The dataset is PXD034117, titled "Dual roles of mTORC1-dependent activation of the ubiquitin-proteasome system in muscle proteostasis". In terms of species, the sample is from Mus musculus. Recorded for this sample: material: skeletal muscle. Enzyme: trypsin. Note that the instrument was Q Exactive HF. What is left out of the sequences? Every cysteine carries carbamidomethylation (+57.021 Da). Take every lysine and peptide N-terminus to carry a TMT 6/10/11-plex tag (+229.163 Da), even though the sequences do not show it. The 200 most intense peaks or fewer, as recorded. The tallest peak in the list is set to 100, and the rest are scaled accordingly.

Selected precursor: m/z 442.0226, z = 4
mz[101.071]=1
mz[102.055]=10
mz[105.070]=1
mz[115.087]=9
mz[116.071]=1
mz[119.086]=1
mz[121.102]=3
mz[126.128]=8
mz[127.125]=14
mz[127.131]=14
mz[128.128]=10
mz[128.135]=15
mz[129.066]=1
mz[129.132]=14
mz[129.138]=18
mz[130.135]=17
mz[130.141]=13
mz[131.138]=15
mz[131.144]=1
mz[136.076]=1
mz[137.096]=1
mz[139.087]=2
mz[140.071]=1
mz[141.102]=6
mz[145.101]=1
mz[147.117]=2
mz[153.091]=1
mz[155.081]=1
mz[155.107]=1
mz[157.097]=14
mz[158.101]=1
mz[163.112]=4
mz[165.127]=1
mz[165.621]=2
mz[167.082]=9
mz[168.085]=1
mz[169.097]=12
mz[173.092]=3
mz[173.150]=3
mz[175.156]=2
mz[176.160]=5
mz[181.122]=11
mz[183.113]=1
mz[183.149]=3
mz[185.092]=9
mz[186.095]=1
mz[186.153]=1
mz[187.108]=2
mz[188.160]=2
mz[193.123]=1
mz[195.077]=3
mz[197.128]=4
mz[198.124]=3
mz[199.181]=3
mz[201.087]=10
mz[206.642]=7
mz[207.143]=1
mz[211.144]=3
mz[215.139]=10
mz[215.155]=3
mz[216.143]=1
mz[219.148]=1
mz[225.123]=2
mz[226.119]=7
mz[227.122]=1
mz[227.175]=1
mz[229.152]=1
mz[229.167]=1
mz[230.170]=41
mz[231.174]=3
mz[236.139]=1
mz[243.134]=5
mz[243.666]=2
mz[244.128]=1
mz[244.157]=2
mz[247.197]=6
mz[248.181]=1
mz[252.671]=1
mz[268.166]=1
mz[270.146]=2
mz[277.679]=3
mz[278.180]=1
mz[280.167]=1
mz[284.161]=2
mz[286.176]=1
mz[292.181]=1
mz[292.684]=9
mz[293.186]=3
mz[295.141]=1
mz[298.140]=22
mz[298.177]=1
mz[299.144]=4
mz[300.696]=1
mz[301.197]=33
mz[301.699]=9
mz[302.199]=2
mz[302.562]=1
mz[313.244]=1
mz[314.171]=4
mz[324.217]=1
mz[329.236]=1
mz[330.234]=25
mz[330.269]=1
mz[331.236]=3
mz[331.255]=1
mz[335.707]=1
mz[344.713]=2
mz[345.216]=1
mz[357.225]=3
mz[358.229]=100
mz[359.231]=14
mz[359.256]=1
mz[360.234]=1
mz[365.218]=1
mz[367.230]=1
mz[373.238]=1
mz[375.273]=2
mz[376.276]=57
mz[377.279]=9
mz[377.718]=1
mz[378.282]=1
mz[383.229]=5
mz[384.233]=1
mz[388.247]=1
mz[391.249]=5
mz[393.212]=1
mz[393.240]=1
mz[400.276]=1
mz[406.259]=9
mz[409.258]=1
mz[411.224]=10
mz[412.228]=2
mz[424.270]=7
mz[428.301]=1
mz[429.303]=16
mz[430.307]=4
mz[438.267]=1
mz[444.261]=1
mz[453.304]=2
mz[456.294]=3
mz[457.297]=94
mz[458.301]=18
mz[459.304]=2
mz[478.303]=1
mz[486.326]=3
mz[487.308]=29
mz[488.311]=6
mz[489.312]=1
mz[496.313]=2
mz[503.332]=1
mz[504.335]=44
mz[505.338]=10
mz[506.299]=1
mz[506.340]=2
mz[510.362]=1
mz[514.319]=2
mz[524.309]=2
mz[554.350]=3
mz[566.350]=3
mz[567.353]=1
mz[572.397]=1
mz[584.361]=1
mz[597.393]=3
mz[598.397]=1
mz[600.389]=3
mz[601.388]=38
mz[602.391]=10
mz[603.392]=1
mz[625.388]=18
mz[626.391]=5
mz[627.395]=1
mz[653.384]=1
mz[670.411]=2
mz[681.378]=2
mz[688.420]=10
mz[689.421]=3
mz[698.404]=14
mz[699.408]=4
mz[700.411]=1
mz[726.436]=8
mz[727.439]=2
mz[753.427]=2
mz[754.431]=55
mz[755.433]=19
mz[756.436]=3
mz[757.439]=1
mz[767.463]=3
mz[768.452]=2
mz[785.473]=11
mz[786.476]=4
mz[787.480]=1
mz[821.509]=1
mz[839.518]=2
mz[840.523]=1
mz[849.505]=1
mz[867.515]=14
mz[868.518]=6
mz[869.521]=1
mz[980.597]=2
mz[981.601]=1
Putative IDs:
#1 QVPAEILPSPQK - 0.99
Mods: only the fixed ones
Chemical formula: C75[13C]8H139N17[15N]2O22
Intensity explained: 85%
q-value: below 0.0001
From protein: Nascent polypeptide-associated complex subunit alpha, muscle-specific form (Naca, P70670)
Organism: Mus musculus
Observed mass: 1764.061 Da
Stretches of unproven order: none
Ion assignments:
imm Q 101.071
imm E 102.055
reporter 126.128
reporter 127.125
reporter 127.131
reporter 128.128
reporter 128.135
reporter 129.132
reporter 129.138
reporter 130.135
reporter 130.141
reporter 131.138
reporter 131.144
internal-PA-CO 141.102
internal-PS-CO 157.097
internal-PS-CO isotope 158.101
internal-PS-H2O 167.082
internal-PS-H2O isotope 168.085
internal-PA 169.097
internal-AE-CO 173.092
internal-LP-CO 183.149
internal-PS 185.092
internal-PS isotope 186.095
internal-VP 197.128
internal-PQ-CO 198.124
internal-IL-CO 199.181
internal-AE 201.087
internal-LP 211.144
internal-EI-CO 215.139
internal-EI-CO isotope 216.143
internal-EI-H2O 225.123
internal-PQ 226.119
internal-PQ isotope 227.122
internal-IL 227.175
whole tag 230.170
whole tag isotope 231.174
internal-EI 243.134
y2-NH3++ 244.157
y2++ 252.671
internal-VPA 268.166
internal-LPS-H2O 280.167
y3-NH3++ 292.684
y3-NH3++ isotope 293.186
internal-PAE 298.140
internal-LPS 298.177
internal-PAE isotope 299.144
y3++ 301.197
y3++ isotope 301.699
y3++ 2nd isotope 302.199
internal-AEI 314.171
a1 330.234
a1 isotope 331.236
y4-H2O++ 335.707
y4++ 344.713
y4++ isotope 345.216
b1 358.229
b1 isotope 359.231
b1 2nd isotope 360.234
y1 376.276
y1 isotope 377.279
y1 2nd isotope 378.282
y5++ 393.240
internal-PAEI 411.224
internal-PAEI isotope 412.228
a2 429.303
a2 isotope 430.307
b2 457.297
b2 isotope 458.301
b2 2nd isotope 459.304
y2-H2O 486.326
y2-NH3 487.308
y2-NH3 isotope 488.311
y2-NH3 2nd isotope 489.312
y2 504.335
y2 isotope 505.338
y2 2nd isotope 506.340
internal-PAEIL 524.309
b3 554.350
y3-NH3 584.361
a4 597.393
a4 isotope 598.397
y3 601.388
y3 isotope 602.391
y3 2nd isotope 603.392
b4 625.388
b4 isotope 626.391
b4 2nd isotope 627.395
y4-H2O 670.411
y4 688.420
y4 isotope 689.421
a5 726.436
a5 isotope 727.439
b5 754.431
b5 isotope 755.433
b5 2nd isotope 756.436
b5 3rd isotope 757.439
y5-H2O 767.463
y5-NH3 768.452
y5 785.473
y5 isotope 786.476
y5 2nd isotope 787.480
a6 839.518
a6 isotope 840.523
b6-H2O 849.505
b6 867.515
b6 isotope 868.518
b6 2nd isotope 869.521
b7 980.597
b7 isotope 981.601